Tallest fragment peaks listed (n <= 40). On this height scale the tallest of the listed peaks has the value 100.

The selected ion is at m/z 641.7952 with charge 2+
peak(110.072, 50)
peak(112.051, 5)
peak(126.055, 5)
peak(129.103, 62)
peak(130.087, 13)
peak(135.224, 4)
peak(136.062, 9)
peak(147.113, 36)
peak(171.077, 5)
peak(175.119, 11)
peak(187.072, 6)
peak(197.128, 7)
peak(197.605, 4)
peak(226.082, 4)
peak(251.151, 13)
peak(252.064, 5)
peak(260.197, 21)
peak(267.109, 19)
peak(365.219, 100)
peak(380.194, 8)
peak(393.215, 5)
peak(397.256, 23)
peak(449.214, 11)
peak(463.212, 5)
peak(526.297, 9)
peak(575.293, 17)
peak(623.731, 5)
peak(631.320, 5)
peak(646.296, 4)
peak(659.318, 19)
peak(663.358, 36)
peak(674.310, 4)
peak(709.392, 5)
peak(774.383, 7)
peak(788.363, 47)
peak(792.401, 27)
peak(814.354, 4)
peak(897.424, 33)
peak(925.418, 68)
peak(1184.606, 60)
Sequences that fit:
* (pyro)-QLS(ph)VEHEHLK [99%]
Backbone bonds with an ion: 6 of 9
Measured neutral mass: 1281.576 Da
Residues whose order the peaks leave open: Q1-V4
Peak assignments:
y1 +K	147.11
y2 +L	260.20
y3 +H	397.26
y4 +E	526.30
y5 +H	663.36
y6 +E	792.40
y1-H2O	129.10
y1-NH3	130.09
y6-H2O	774.38
b4-H3PO4	393.22
b6-H3PO4	659.32
b7-H3PO4	788.36
b8-H3PO4	925.42
b8-H3PO4^2	463.21
a2	197.13
int HL	251.15
int EH	267.11
int EHL	380.19
immonium H	110.07

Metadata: The biological source of the sample is Exaiptasia diaphana. Conditions of this sample: material: whole anemones; extract: TiO2 phosphopeptide enrichment after high pH fractionation. For digestion, trypsin was used. The software merged each recognised isotope cluster into one peak at charge 1.